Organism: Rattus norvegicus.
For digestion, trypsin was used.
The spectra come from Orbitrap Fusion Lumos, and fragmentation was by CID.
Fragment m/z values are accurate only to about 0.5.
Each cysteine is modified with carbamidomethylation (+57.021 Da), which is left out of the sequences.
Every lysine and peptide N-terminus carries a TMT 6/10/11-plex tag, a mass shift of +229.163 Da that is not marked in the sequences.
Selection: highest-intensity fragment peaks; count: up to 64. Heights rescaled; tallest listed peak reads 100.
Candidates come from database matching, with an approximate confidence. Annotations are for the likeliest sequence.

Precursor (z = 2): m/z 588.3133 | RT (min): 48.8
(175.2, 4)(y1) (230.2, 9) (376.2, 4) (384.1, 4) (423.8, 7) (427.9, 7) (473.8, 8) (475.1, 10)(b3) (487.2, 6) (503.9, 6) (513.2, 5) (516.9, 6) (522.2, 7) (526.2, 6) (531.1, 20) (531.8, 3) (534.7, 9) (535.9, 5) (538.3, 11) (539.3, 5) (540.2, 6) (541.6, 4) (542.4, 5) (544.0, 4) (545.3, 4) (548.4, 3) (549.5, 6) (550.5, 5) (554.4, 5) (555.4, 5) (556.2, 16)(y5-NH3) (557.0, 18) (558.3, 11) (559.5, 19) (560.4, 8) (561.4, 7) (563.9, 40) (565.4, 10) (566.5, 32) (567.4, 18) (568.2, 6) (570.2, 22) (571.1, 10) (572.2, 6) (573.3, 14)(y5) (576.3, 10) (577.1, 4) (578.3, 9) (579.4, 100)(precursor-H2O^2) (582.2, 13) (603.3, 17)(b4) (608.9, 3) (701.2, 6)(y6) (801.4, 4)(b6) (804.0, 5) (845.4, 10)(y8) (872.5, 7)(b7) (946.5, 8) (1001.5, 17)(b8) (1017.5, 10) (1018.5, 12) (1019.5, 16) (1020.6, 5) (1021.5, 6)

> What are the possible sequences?
TGSQPTAER
ID confidence: 0.99
Lower-ranked matches: -